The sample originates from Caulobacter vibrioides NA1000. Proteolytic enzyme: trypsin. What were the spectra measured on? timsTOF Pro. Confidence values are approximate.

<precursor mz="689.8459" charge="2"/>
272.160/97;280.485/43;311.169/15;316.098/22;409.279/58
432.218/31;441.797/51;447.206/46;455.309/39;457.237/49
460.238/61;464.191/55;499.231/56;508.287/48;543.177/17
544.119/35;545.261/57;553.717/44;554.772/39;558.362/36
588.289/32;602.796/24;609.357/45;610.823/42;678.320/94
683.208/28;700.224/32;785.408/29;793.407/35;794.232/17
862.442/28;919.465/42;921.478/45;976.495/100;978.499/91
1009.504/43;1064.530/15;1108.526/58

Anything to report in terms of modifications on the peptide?
Yes. To be listed: carbamidomethylation on C11.

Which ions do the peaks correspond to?
464.191  y(3)
678.320  y(5)
862.442  y(7)
919.465  y(8)
460.238  y(8)^2
976.495  y(9)
272.160  b(3)
588.289  b(7)
545.261  y(10)-H2O^2
499.231  b(6)-H2O

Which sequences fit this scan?
SALMGGALTLC[Carbamidomethyl]ER
Est. probability: 99%

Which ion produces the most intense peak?
m/z 976.495 is y(9): the last 9 residues (GGALTLCER), charge 1+.

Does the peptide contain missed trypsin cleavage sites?
No.

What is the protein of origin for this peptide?
GNAT family N-acetyltransferase (CCNA_02239, A0A0H3C9C0), residues 136 to 148.